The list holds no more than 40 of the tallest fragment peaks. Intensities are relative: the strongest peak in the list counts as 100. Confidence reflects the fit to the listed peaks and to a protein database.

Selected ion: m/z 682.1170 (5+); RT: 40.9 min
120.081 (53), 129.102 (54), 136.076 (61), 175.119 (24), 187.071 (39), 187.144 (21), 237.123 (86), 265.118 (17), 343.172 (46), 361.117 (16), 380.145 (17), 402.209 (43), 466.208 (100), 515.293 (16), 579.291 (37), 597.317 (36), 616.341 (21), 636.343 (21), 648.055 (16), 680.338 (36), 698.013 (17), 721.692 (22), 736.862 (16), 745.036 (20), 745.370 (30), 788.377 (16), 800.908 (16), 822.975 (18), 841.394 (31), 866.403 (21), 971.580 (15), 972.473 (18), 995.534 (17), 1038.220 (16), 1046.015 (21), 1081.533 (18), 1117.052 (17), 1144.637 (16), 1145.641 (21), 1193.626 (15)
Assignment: TYDAASYIC[Carbamidomethyl]EAAFDEVKMAAHTMGNATVGRR, highly likely
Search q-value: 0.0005 | Protein match: Lamina-associated polypeptide 2, isoform alpha (TMPO, P42166) | Protein positions: 621-651 | Precursor neutral mass: 3405.549 Da | Residues whose order the peaks leave open: T1-Y2, A4-I8, C9-E10, D14-V16, M18-R30
Assignments:
120.081 53 Imm-F
129.102 54 ?
136.076 61 Imm-Y
175.119 24 y1
187.071 39 ?
187.144 21 ?
237.123 86 a2
265.118 17 b2
343.172 46 ?
361.117 16 C[Carbamidomethyl]EA internal
380.145 17 b3
402.209 43 ?
466.208 100 ?
515.293 16 ?
579.291 37 ?
597.317 36 ?
616.341 21 ?
636.343 21 ?
648.055 16 ?
680.338 36 ?
698.013 17 ?
721.692 22 ?
736.862 16 y14++
745.036 20 y21+++
745.370 30 y21+++ 13C
788.377 16 ?
800.908 16 y15++
822.975 18 ?
841.394 31 y23+++
866.403 21 ?
971.580 15 ?
972.473 18 y18++
995.534 17 ?
1038.220 16 ?
1046.015 21 y19++
1081.533 18 y20++
1117.052 17 y21++
1144.637 16 ?
1145.641 21 ?
1193.626 15 ?

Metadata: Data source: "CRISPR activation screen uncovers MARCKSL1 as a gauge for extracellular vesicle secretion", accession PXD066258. The sample originates from Homo sapiens. The sample was digested using trypsin. The fragments were produced by HCD.